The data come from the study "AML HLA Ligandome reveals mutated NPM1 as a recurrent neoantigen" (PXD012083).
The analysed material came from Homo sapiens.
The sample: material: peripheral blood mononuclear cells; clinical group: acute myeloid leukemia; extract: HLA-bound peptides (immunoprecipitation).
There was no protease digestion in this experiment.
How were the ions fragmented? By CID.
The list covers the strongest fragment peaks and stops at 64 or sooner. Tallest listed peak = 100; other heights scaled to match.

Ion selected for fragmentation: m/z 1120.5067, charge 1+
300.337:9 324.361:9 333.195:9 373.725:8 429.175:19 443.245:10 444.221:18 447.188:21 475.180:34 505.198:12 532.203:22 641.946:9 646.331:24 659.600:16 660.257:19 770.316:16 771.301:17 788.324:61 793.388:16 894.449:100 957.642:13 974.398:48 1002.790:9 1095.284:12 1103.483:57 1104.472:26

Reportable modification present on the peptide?
Yes. Modification entry: cyclisation to pyroglutamate on the N-terminus.

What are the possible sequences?
- [Gln->pyro-Glu]-QDTFGQQWK: near certain

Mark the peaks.
333.195 → y(2)
447.188 → a(4)
475.180 → b(4)
532.203 → b(5)
646.331 → y(5)
660.257 → b(6)
770.316 → b(7)-H2O
771.301 → b(7)-NH3
788.324 → b(7)
793.388 → y(6)
894.449 → y(7)
974.398 → b(8)
1103.483 → precursor-NH3

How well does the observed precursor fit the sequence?
m/z calculated: 1120.5058. Resulting error: +0.8 ppm.

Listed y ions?
y2, y5, y6 and y7.